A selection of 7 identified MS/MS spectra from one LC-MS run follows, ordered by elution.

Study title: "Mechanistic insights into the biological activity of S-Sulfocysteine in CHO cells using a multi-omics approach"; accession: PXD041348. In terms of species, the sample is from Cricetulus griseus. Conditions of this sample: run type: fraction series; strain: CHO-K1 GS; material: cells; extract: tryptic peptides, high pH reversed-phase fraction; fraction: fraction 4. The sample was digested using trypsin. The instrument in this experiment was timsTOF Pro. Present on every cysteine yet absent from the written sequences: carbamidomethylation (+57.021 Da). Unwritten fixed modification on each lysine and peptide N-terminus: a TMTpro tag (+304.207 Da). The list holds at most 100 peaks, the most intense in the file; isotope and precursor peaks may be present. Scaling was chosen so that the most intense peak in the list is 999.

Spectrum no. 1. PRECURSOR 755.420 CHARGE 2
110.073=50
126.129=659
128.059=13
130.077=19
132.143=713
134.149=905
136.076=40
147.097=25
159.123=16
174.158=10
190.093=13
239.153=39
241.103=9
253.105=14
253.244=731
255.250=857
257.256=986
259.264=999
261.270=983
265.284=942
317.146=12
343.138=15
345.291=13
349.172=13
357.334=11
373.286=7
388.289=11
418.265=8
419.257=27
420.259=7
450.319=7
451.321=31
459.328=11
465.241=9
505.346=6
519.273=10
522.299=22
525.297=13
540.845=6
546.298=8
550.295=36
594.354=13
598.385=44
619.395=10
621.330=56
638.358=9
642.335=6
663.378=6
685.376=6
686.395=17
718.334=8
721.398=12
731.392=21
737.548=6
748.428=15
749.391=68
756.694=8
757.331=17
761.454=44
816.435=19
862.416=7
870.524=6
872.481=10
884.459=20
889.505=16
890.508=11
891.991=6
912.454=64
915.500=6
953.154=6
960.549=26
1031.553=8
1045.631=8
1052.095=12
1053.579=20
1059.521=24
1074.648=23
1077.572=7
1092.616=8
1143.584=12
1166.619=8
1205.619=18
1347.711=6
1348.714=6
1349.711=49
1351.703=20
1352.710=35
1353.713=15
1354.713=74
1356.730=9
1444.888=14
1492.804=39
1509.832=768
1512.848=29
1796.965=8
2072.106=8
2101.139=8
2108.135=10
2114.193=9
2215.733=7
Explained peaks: y1 451.321; y2 598.385; y3 761.454; y4 889.505; y5 960.549; y6 2+ 546.298; b1 419.257; b2 550.295; b3 621.330; b4 749.391; b5 912.454; b6 1059.521; y4-NH3 872.481; b4-H2O 731.392; a2 522.299; a4 721.398; a5 884.459; parent 1509.832; immonium Y 136.076; tag reporter 126.129; tag reporter 132.143; tag reporter 134.149; b1 isotope 420.259; y4 isotope 890.508
Leading candidate: NMAQYFK (fairly high)
Bond coverage: 6 of 6 | Observed mass: 1508.825 Da

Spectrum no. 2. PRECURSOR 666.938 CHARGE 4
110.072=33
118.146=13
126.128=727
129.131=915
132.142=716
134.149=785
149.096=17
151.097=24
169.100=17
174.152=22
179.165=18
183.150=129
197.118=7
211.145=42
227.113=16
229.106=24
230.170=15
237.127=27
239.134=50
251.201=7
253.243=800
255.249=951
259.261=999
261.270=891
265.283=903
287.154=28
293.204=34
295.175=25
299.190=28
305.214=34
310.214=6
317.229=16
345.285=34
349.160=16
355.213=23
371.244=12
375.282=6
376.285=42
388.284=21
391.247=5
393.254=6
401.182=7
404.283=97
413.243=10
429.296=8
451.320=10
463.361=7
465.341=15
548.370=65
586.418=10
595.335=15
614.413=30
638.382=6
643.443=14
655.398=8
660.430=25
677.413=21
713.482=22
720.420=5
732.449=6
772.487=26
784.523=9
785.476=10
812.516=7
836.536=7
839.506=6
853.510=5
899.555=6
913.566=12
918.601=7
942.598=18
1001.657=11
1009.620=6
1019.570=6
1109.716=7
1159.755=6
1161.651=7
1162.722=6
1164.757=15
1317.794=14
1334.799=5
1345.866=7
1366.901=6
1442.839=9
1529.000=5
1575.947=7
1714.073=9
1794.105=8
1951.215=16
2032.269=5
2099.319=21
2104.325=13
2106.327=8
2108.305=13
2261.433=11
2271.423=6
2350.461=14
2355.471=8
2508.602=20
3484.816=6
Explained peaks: y1 451.320; y2 548.370; y3 677.413; y4 1109.716; y6 2+ 660.430; y12 2261.433; b1 404.283; b3 614.413; b4 713.482; b5 784.523; b6 913.566; b7 1345.866; b11-H2O 2099.319; a1 376.285; a3 586.418; intact tag 305.214; tag reporter 126.128; tag reporter 129.131; tag reporter 132.142; tag reporter 134.149
Leading candidate: VPLVAEKPLKEPK (fairly high)
Bond coverage: 10 of 12 | Observed mass: 2663.723 Da

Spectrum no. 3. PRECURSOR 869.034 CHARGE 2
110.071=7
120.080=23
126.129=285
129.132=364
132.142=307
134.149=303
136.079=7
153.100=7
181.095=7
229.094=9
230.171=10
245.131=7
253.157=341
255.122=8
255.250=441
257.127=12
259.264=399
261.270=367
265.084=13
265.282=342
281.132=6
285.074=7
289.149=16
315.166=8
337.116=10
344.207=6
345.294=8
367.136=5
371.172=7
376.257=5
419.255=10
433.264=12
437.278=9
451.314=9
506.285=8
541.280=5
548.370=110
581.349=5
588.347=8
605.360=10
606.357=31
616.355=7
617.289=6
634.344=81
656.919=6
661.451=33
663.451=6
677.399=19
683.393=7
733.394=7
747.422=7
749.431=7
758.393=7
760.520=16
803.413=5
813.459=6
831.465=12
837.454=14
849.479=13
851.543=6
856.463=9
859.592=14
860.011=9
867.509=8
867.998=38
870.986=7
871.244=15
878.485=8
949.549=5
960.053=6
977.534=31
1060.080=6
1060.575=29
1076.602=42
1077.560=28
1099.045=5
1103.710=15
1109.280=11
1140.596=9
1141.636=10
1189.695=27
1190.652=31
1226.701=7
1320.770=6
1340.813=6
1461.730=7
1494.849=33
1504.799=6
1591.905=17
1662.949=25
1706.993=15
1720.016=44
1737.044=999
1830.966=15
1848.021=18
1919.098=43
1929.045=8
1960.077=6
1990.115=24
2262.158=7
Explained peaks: y1 451.314; y2 548.370; y3 661.451; y4 760.520; y5 859.592; y7 1103.710; b1 419.255; b2 506.285; b3 634.344; b6 977.534; b7 1076.602; b8 1189.695; a3 606.357; parent 1737.044; immonium F 120.080; tag reporter 126.129; tag reporter 129.132; tag reporter 132.142; tag reporter 134.149
Leading candidate: NSQPFVVLPK (fairly high)
Bond coverage: 8 of 9 | Observed mass: 1736.053 Da

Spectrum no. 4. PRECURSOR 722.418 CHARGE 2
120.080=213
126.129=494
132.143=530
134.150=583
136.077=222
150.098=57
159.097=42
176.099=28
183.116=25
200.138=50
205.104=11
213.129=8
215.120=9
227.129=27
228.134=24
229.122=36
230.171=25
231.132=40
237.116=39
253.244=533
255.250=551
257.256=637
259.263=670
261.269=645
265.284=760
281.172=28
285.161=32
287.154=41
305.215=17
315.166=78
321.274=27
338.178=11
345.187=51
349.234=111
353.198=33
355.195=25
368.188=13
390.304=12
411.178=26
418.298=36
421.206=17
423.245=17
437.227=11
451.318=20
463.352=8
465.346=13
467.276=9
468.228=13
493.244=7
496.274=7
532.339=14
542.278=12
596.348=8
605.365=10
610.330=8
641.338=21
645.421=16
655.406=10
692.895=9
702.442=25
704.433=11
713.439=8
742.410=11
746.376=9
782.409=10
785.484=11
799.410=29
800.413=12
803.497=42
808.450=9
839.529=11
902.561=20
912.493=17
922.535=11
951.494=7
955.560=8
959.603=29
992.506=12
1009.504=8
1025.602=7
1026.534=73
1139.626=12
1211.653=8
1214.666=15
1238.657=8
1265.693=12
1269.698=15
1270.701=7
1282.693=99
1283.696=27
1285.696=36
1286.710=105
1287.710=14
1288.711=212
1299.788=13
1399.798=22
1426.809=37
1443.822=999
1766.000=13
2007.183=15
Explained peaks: y2 338.178; y4 542.278; y5 641.338; y7 799.410; y8 912.493; y9 1026.534; b1 418.298; b2 532.339; b3 645.421; b4 702.442; b5 803.497; b6 902.561; b7 959.603; b9 1269.698; y3-NH3 468.228; y9-NH3 1009.504; b5-H2O 785.484; a1 390.304; parent 1443.822; immonium F 120.080; immonium Y 136.077; intact tag 305.215; tag reporter 126.129; tag reporter 132.143; tag reporter 134.150; y7 isotope 800.413; b9 isotope 1270.701
Leading candidate: LNLGTVGFYR (fairly high)
Bond coverage: 9 of 9 | Observed mass: 1442.821 Da

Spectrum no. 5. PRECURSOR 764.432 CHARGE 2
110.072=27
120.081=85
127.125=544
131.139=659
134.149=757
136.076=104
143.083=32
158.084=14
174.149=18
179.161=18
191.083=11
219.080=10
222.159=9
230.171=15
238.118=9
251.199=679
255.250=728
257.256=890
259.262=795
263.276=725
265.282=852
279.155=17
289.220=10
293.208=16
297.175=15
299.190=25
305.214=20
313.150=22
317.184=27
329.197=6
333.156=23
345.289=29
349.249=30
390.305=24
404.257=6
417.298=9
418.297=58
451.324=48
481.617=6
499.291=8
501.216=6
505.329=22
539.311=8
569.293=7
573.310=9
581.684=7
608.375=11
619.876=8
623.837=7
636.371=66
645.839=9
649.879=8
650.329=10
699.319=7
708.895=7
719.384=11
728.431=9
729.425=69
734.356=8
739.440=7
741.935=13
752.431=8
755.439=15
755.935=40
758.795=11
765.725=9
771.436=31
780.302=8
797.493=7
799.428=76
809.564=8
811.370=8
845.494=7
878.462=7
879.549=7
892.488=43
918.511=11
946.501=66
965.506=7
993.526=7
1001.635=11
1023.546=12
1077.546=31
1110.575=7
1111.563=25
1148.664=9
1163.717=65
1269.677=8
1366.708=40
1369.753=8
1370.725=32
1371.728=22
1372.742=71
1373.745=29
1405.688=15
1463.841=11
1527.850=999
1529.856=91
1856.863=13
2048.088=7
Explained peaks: y1 451.324; y3 729.425; y4 892.488; y5 1023.546; y6 1110.575; b1 418.297; b2 505.329; b3 636.371; b4 799.428; b5 946.501; b6 1077.546; a1 390.305; a3 608.375; a4 771.436; a5 918.511; parent 1527.850; immonium F 120.081; immonium Y 136.076; intact tag 305.214; tag reporter 127.125; tag reporter 131.139; tag reporter 134.149
Leading candidate: LSMYFMK (fairly high)
Bond coverage: 6 of 6 | Observed mass: 1526.849 Da

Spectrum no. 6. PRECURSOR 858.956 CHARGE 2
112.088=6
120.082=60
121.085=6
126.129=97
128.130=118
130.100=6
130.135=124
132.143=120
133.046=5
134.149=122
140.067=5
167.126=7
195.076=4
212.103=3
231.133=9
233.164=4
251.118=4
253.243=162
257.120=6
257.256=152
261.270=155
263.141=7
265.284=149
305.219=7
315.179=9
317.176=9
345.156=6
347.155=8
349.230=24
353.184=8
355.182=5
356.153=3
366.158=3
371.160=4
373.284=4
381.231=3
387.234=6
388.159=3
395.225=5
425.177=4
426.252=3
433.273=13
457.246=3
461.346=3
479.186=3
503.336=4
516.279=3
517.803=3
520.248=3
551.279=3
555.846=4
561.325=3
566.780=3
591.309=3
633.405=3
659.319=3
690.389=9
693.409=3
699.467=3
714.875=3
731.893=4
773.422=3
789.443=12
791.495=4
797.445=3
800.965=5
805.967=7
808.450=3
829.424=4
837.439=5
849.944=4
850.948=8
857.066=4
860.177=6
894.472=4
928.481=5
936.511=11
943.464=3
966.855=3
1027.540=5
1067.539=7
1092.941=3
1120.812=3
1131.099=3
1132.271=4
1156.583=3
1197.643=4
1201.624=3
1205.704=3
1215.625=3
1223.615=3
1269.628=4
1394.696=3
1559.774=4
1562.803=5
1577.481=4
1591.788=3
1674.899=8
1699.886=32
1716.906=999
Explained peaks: y7 928.481; y8 1027.540; y9 1156.583; b1 433.273; b2 561.325; b4 789.443; b5 936.511; b6 1067.539; y5-NH3 2+ 317.176; parent-H2O 2+ 849.944; parent 1716.906; immonium R-NH3 112.088; immonium F 120.082; tag reporter 126.129; tag reporter 128.130; tag reporter 130.135; tag reporter 132.143; tag reporter 134.149; immonium F isotope 121.085
Leading candidate: QQEVFMFLTNR (fairly high)
Bond coverage: 6 of 10 | Observed mass: 1715.897 Da

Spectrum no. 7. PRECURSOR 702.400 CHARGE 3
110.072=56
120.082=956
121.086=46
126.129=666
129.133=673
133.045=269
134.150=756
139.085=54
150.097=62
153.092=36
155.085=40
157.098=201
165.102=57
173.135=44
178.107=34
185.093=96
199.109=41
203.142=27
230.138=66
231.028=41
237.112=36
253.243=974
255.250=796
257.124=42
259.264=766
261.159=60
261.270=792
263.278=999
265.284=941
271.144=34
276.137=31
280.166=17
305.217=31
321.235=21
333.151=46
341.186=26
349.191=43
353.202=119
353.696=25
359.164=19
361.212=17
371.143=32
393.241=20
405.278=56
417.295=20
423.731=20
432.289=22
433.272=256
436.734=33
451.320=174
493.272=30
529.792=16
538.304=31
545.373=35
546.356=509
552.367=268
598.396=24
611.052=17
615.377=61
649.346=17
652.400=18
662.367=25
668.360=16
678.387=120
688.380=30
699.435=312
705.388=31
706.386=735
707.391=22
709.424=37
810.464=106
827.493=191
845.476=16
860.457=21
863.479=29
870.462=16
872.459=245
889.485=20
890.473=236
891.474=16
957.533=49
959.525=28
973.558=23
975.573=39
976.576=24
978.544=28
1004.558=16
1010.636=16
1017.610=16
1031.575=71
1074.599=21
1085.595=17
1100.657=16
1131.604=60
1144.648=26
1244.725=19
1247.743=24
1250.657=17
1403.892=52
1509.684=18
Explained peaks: y1 451.320; y2 552.367; y3 699.435; y4 827.493; y6 1031.575; b1 433.272; b2 546.356; b3 706.386; b5 890.473; b7 1074.599; b8 1131.604; y4-NH3 810.464; y5-NH3 957.533; y7-NH3 1085.595; b3-H2O 688.380; b5-H2O 872.459; a1 405.278; a3 678.387; immonium F 120.082; tag reporter 126.129; tag reporter 129.133; tag reporter 134.150; immonium F isotope 121.086; b3 isotope 707.391; b5 isotope 891.474
Leading candidate: QLCPSLAGFQFTK (fairly high)
Bond coverage: 10 of 12 | Observed mass: 2104.178 Da